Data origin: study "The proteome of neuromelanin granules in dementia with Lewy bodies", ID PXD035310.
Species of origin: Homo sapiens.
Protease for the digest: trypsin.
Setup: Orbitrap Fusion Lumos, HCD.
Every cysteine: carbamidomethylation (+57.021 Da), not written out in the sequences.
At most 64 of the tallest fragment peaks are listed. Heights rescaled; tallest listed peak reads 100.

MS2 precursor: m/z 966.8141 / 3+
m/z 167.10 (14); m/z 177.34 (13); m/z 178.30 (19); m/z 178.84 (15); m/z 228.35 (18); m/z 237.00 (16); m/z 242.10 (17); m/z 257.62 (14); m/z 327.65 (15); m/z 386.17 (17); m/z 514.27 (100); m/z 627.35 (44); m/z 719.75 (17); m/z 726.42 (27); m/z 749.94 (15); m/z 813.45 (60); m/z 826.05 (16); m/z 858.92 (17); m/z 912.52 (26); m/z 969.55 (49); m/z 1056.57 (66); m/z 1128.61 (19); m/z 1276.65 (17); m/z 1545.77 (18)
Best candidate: DKASGVCIDSEFFLTTASGVSVLPQNR (confidence 90%)
Modified residues: only the fixed ones
Elemental formula: C125H200N34O43S
Theoretical neutral mass: 2897.4229 Da
Share of listed intensity explained: 57%
Bond coverage: 7 of 26
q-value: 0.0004
Organism: Homo sapiens
Peak labels: 514.27 (y4) | 627.35 (y5) | 726.42 (y6) | 813.45 (y7) | 912.52 (y8) | 969.55 (y9) | 1056.57 (y10)